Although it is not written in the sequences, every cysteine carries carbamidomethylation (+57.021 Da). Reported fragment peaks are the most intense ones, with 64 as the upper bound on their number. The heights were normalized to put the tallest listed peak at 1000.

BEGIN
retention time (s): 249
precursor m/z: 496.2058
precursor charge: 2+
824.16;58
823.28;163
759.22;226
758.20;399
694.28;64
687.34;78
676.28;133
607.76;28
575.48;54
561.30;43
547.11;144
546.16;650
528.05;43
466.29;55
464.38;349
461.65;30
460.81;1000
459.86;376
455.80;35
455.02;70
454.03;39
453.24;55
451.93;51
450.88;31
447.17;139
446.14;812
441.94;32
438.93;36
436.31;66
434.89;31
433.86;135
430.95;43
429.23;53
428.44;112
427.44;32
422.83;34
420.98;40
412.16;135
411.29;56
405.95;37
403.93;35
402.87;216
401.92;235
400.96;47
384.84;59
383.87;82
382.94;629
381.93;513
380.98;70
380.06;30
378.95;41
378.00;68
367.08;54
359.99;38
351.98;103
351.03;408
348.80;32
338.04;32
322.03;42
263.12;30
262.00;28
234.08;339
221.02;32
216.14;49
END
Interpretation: APM(ox)DDPDSK - 99%
Mods: oxidation on M3; Chemical formula: C39H62N10O18S; Mass error: +0.6 ppm; Share of listed intensity explained: 47%; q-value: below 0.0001; Taxon: Homo sapiens; Precursor neutral mass: 990.397 Da
Peak labels: 234.08 -> y2, 412.16 -> y7++, 446.14 -> y4, 447.17 -> y4 13C, 460.81 -> y8++, 528.05 -> b5-H2O, 546.16 -> b5, 547.11 -> b5 13C, 561.30 -> y5, 676.28 -> y6, 758.20 -> b7, 759.22 -> b7 13C, 823.28 -> y7, 824.16 -> y7 13C

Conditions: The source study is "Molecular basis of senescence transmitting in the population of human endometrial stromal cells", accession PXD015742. Derived from Homo sapiens. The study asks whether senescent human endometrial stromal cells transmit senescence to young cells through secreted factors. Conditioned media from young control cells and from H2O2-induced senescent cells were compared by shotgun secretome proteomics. Sample details: strain: endometrial stromal cells from menstrual blood; material: conditioned medium (secretome); treatment: sublethal H2O2 oxidative stress (senescent); time: 7 days after oxidative stress; medium: serum-free DMEM/F12, 16 h conditioning. Cleaved with trypsin. The mass spectrometer was LTQ Orbitrap Velos. The fragment scans are low resolution (about ±0.5 m/z).